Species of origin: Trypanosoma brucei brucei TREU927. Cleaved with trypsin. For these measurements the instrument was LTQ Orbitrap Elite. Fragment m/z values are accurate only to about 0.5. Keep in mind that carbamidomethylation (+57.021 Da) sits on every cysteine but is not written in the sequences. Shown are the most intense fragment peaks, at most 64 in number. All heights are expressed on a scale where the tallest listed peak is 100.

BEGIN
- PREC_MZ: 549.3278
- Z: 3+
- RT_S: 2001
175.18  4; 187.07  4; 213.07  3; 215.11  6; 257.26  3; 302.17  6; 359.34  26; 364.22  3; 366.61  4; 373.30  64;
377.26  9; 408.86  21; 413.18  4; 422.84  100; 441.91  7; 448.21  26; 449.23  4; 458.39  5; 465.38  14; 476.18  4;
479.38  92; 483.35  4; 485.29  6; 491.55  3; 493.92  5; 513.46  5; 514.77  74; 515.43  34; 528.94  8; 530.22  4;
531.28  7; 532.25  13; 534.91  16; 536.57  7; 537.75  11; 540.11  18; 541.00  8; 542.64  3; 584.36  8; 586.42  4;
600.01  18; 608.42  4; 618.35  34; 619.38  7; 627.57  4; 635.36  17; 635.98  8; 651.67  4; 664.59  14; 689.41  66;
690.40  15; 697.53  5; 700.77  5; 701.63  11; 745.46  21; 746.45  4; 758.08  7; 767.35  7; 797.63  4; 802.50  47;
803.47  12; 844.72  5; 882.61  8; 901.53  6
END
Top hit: IGIRPAHVLAAVAMAR (99%)
Mods: none | Calculated monoisotopic mass: 1644.9610 Da | Precursor error: +0.3 ppm | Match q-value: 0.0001 | Observed mass: 1644.962 Da | Stretches of unproven order: I1-A6, A11-V12, M14-A15
Identified fragments: 175.18 = y1+ +R | 377.26 = y3+ +MA | 448.21 = y4+ +A | 618.35 = y6+ +AV | 689.41 = y7+ +A | 802.50 = y8+ +L | 901.53 = y9+ +V | 608.42 = b6+ | 745.46 = b7+ +H | 373.30 = b7++ | 422.84 = b8++ +V | 479.38 = b9++ +L | 514.77 = b10++ +A | 600.01 = b12++ +AV | 635.36 = b13++ +A | 449.23 = y4+ iso1 | 619.38 = y6+ iso1 | 690.40 = y7+ iso1 | 746.45 = b7+ iso1 | 803.47 = y8+ iso1